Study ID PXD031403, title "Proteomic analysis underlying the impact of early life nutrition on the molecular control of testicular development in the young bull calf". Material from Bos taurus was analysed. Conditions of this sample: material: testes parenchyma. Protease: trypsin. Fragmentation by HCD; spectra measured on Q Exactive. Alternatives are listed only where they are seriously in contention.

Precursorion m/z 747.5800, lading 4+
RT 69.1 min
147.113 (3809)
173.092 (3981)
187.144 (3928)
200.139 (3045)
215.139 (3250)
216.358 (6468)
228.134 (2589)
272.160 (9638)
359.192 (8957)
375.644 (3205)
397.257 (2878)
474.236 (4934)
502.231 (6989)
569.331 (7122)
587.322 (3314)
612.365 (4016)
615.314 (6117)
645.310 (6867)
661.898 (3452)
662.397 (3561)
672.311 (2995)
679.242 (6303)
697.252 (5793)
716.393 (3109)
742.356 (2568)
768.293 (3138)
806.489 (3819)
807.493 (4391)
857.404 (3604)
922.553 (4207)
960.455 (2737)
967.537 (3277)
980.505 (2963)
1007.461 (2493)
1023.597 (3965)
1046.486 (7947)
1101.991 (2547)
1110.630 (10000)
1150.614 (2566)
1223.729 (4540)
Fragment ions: 147.11 (y_1) | 359.19 (y_3) | 375.64 (b_9-18^2) | 569.33 (y_5) | 679.24 (b_8-18) | 697.25 (b_8) | 716.39 (y_13^2) | 768.29 (b_9) | 960.46 (y_17^2) | 1046.49 (y_19^2) | 1101.99 (y_20-17^2)
First choice: GHDADGGSAQGDEEDDGPHFEPVVPLPDK - good
Modified residues: none | Theoretical neutral mass: 2986.2853 Da | Error: +1.9 ppm | Bond coverage: 8 of 28 | Protein match: E3 SUMO-protein ligase RanBP2 (RANBP2, A0A3Q1LLS4) | Residues: 1231-1259 | Taxon: Bos taurus | Precursor neutral mass: 2986.291 Da | Stretches of unproven order: G1-S8, G11-D12, E13-D16, G17-V24, P25-L26, P27-D28